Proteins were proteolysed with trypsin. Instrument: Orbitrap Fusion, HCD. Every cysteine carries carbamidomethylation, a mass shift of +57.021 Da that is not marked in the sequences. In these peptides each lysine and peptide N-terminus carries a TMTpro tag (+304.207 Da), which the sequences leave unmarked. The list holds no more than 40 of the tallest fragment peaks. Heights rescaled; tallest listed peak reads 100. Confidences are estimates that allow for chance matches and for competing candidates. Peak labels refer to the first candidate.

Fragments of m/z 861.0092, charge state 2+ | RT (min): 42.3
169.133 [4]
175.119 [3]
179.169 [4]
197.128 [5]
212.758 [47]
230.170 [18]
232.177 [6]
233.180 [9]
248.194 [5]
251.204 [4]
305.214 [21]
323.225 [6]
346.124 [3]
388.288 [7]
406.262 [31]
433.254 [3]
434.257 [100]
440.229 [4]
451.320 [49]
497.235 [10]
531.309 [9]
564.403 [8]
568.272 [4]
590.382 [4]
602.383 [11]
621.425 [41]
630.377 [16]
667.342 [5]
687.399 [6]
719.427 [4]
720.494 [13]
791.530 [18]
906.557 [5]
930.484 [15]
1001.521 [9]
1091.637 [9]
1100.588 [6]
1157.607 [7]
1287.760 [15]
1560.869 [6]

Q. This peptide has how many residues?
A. The peptide has 11 residues.

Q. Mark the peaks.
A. y1+ +K (451.320); y2+ +L (564.403); y3+ +G (621.425); y4+ +V (720.494); y5+ +A (791.530); y6+ +D (906.557); y8+ +GQ (1091.637); y10+ +PV (1287.760); b1+ +E (434.257); b2+ +P (531.309); b3+ +V (630.377); b4+ +G (687.399); b6+ +QD (930.484); b7+ +A (1001.521); b8+ +V (1100.588); b9+ +G (1157.607); a1+ (406.262); a3+ (602.383); int. PV-CO (169.133); int. PV (197.128); int. PVGQD (497.235); int. PVGQDA (568.272); intact tag (305.214)

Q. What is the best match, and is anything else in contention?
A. EPVGQDAVGLK - 99%